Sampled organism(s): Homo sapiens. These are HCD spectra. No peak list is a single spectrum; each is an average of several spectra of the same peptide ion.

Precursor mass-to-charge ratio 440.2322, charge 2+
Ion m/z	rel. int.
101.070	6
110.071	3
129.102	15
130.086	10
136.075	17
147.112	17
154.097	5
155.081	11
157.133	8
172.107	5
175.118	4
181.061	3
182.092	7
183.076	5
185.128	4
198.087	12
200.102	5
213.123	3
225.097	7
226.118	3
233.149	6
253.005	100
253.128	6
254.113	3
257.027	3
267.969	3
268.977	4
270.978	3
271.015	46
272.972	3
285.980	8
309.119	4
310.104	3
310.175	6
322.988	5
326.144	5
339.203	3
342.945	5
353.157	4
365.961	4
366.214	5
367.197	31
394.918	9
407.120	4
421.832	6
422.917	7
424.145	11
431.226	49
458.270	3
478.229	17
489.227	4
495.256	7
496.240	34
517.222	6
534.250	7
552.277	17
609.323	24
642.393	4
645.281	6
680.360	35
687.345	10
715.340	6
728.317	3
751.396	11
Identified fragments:
101.070 → a1
129.102 → y1-H2O
130.086 → y1-NH3
136.075 → immonium Y
147.112 → y1
157.133 → AL-CO internal
172.107 → a2
182.092 → b2-H2O
183.076 → b2-NH3
185.128 → AL internal
200.102 → b2
253.128 → b3-H2O
254.113 → b3-NH3
310.175 → y2
366.214 → b4-H2O
367.197 → y3
431.226 → parent-H2O 2+
478.229 → y4-H2O
495.256 → b5-H2O
496.240 → y4
552.277 → b6-H2O
609.323 → y5
680.360 → y6
715.340 → b7-H2O
751.396 → y7
Rank 1: QAALEGYK
Reliability: confident, 99%
Close rivals: -
Mods: none; Calculated mass: 878.4498 Da; Bond coverage: 7 of 7; Taxon: Homo sapiens